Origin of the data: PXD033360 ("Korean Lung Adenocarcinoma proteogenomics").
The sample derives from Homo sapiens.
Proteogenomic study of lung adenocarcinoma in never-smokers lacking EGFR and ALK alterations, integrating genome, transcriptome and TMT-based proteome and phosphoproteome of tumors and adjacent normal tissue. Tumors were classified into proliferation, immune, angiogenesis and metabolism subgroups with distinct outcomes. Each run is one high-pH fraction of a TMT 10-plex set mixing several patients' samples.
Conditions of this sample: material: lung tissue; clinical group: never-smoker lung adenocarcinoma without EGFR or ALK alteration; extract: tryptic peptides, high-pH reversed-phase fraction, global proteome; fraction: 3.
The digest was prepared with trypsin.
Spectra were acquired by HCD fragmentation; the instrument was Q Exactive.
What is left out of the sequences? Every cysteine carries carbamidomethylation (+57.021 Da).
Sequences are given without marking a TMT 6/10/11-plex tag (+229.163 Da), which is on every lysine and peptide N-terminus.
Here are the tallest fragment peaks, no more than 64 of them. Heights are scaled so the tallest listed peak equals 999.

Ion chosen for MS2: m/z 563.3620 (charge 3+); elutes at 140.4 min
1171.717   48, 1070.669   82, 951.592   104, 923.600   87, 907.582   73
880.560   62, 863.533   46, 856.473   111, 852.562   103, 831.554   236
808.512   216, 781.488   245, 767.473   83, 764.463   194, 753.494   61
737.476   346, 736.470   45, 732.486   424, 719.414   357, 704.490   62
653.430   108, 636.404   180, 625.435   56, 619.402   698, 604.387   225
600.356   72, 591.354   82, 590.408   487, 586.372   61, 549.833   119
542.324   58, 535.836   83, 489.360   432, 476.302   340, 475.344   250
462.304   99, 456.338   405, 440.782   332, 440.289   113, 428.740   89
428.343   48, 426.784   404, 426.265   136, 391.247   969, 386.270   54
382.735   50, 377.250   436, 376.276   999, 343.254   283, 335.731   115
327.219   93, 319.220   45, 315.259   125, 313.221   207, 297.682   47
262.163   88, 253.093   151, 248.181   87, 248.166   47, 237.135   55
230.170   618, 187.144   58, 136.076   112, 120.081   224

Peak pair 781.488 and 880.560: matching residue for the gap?
The match is valine (V): gap 99.072, residue mass 99.068.

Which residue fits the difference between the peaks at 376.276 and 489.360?
Taking the difference yields 113.084, in agreement with leucine or isoleucine (L/I), residue mass 113.084.

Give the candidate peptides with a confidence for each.
RGPLQVAFTIK - fairly high, 90%

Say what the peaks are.
376.276 (y1 +K), 489.360 (y2 +I), 590.408 (y3 +T), 737.476 (y4 +F), 808.512 (y5 +A), 907.582 (y6 +V), 386.270 (b1 +R), 653.430 (b4 +GPL), 327.219 (b4++), 781.488 (b5 +Q), 391.247 (b5++), 880.560 (b6 +V), 440.782 (b6++), 951.592 (b7 +A), 476.302 (b7++), 549.833 (b8++ +F), 600.356 (b9++ +T), 426.265 (b2-NH3), 262.163 (b3-NH3++), 636.404 (b4-NH3), 764.463 (b5-NH3), 382.735 (b5-NH3++), 863.533 (b6-NH3), 591.354 (b9-H2O++), 625.435 (a4), 753.494 (a5), 852.562 (a6), 923.600 (a7), 120.081 (immonium F), 230.170 (cleaved tag)
Probable co-eluting peptide: IIYIVHDEVK [z=3] - 456.338 (b2), 475.344 (y2), 604.387 (y3), 619.402 (b3), 719.414 (y4), 732.486 (b4), 831.554 (b5), 856.473 (y5)